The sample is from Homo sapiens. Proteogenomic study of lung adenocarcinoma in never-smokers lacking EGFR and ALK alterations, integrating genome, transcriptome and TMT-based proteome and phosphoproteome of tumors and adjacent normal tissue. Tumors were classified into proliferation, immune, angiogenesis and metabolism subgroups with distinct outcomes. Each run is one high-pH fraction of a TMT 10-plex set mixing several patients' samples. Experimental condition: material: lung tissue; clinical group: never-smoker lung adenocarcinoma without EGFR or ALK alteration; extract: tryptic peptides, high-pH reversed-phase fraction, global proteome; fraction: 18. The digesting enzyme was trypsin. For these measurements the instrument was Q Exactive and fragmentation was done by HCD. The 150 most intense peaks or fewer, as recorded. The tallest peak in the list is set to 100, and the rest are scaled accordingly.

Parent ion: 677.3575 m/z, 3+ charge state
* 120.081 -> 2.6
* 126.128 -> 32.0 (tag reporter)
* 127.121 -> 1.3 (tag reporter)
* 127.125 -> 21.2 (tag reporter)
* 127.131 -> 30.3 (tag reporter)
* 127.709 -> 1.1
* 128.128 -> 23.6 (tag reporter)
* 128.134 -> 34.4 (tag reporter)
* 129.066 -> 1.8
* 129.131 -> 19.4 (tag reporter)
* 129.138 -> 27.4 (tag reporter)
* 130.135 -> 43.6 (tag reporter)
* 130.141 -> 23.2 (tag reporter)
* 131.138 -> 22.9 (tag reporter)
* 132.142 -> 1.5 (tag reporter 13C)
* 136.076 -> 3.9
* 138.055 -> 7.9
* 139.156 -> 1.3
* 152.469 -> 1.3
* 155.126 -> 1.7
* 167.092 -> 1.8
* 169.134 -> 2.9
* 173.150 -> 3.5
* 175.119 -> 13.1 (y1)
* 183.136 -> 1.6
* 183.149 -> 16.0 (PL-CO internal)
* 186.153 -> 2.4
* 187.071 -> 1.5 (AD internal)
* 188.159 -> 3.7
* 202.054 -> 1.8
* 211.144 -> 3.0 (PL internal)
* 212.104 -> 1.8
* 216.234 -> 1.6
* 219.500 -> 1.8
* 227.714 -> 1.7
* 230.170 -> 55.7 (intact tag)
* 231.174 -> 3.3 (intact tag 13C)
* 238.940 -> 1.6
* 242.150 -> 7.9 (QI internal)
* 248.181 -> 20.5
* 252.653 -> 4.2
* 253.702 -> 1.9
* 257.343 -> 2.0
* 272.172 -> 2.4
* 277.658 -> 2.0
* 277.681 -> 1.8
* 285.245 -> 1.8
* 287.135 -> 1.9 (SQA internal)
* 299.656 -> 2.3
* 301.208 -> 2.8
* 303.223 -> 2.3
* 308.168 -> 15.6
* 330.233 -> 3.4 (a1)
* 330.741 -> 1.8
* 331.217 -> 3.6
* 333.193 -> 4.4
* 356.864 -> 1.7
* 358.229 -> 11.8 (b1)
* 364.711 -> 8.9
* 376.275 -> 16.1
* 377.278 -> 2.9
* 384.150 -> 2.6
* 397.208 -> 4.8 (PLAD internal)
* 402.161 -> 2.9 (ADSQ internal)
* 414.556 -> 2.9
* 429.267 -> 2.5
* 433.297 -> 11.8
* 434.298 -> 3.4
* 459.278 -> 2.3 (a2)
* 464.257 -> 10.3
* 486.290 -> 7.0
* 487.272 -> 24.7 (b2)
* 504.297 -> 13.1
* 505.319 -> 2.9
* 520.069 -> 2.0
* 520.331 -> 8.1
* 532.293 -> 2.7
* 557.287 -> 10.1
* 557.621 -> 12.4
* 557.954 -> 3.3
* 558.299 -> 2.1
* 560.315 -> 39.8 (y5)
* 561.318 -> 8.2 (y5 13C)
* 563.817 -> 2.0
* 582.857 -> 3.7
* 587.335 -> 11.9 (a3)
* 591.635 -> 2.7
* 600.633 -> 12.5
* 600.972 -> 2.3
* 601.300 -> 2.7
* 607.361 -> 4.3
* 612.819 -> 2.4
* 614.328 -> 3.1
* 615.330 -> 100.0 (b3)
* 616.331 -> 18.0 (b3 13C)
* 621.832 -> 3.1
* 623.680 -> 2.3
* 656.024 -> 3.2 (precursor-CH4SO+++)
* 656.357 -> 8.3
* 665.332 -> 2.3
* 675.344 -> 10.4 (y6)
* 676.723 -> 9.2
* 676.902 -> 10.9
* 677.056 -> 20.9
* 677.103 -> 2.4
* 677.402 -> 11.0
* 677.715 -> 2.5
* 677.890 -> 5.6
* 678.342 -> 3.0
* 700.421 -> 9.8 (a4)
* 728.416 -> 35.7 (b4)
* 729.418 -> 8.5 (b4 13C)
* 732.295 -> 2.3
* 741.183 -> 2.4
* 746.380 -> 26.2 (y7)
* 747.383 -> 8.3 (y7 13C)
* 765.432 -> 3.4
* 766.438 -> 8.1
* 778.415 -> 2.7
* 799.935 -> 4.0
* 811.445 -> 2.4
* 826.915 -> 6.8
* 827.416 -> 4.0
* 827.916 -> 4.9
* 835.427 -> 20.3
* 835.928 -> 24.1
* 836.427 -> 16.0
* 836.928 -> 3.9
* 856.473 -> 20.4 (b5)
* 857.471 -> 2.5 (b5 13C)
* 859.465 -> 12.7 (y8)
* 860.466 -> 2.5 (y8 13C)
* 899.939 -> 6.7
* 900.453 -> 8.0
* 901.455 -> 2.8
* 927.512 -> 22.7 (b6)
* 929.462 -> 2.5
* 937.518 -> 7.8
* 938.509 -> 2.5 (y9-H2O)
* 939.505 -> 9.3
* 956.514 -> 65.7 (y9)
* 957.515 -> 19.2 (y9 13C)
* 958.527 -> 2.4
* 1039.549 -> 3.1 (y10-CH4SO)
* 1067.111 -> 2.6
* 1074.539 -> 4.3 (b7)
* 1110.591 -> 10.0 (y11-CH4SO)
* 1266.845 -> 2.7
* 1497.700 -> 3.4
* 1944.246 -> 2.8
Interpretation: [+229.1629]-QEQIQAM[+15.9949]PLADSQAVR (0.99)
Modifications: a TMT 6/10/11-plex tag on the N-terminus and oxidation on M7
Elemental formula: C82[13C]4H145N24[15N]O29S
Precursor mass error: +2.0 ppm
Matched intensity: 63%
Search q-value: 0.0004
Protein match: Plectin (PLEC, Q15149)
Stretches of unproven order: S12-V15